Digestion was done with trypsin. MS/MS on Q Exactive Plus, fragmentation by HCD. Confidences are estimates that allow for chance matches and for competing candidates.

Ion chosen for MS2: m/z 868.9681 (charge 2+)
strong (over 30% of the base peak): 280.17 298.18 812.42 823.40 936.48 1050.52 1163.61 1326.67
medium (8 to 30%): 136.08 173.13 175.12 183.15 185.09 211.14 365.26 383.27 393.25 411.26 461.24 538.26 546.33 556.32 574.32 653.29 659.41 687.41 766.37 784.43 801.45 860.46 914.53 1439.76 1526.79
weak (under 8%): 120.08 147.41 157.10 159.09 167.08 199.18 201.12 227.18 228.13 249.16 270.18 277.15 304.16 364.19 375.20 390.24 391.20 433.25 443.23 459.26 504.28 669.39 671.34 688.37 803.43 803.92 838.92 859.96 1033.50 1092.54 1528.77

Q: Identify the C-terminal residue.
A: R, arginine.

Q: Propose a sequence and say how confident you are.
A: LPSIYLNIGLDYAER
Match confidence: 99%

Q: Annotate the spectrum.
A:
136.08,immonium Y
157.10,PS-28 internal
167.08,PS-18 internal
173.13,SI-28 internal
175.12,y1
183.15,a2
185.09,PS internal
201.12,SI internal
211.14,b2
228.13,LN internal
249.16,IY-28 internal
270.18,a3
277.15,IY internal
280.17,b3-18
298.18,b3
304.16,y2
364.19,SIY internal
375.20,y3
383.27,a4
390.24,IYL internal
391.20,YLN internal
393.25,b4-18
411.26,b4
461.24,PSIY internal
504.28,IYLN internal
538.26,y4
546.33,a5
556.32,b5-18
574.32,b5
653.29,y5
659.41,a6
669.39,b6-18
687.41,b6
688.37,PSIYLN internal
766.37,y6
784.43,b7-17
801.45,b7
812.42,y14^2
823.40,y7
859.96,precursor-18^2
860.46,precursor-17^2
914.53,b8
936.48,y8
1033.50,y9-17
1050.52,y9
1163.61,y10
1326.67,y11
1439.76,y12
1526.79,y13

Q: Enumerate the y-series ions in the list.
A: y1, y2, y3, y4, y5, y6, y7, y8, y9, y10, y11, y12, y13 and y14.